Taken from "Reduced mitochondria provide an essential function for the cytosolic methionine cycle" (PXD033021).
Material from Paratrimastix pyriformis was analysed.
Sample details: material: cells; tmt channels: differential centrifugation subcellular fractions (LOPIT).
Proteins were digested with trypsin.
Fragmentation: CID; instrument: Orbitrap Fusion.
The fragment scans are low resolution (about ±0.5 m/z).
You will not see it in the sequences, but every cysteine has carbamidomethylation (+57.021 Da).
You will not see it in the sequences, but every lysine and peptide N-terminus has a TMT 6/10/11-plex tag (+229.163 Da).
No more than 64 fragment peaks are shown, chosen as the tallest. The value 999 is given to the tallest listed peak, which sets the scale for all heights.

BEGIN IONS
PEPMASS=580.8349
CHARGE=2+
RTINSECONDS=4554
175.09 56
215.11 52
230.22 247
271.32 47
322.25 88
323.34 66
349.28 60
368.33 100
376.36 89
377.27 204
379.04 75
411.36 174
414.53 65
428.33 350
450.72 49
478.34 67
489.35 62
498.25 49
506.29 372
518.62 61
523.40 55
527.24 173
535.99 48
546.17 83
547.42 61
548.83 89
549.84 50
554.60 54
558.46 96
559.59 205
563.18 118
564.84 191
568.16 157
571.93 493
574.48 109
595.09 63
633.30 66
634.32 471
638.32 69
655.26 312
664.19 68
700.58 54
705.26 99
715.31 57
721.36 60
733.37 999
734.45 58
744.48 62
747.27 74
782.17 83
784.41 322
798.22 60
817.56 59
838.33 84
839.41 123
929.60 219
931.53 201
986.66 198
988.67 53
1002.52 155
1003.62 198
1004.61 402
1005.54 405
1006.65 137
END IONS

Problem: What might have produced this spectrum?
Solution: FEQVPVGR (confidence 99%)

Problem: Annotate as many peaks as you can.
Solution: 175.09 = y1+, 349.28 = a1+, 377.27 = b1+, 428.33 = y4+, 478.34 = a2+, 506.29 = b2+, 527.24 = y5+, 571.93 = prec-H2O++, 634.32 = b3+, 638.32 = y6-NH3+, 655.26 = y6+, 715.31 = b4-H2O+, 733.37 = b4+, 734.45 = b4+ 13C, 784.41 = y7+, 929.60 = b6+, 986.66 = b7+